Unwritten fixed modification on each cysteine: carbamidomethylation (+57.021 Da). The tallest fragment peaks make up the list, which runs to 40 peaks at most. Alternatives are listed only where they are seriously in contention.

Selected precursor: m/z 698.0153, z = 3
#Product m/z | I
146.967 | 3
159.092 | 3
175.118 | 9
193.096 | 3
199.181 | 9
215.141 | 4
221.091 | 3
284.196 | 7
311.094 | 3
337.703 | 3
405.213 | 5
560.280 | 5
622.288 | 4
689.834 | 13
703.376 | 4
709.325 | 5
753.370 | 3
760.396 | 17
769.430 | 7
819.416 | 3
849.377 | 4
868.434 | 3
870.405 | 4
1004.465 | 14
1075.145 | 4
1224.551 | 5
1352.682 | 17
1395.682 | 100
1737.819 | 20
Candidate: LIGAPPGYVGYDEGGQLTER
How sure: 90%
Molecular formula: C93H142N24O31 | Monoisotopic mass: 2091.0273 Da | Precursor mass error: -1.5 ppm | Bond coverage: 9 of 19 | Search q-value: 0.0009
Fragment ions:
y1: 175.118
a2: 199.181
b3: 284.196
y3: 405.213
y6: 703.376
y7: 760.396
b8: 769.430
y9: 1004.465
y11: 1224.551
y16: 1737.819

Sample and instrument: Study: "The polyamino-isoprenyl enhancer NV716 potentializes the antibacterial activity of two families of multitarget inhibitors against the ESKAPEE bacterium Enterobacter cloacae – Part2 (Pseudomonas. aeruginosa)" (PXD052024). This sample is of Pseudomonas aeruginosa BWHPSA046 origin. Proteins were proteolysed with trypsin. Tandem mass spectra were obtained on Q Exactive Plus. Processing: isotope clusters collapsed and converted to charge 1; other peaks left as measured.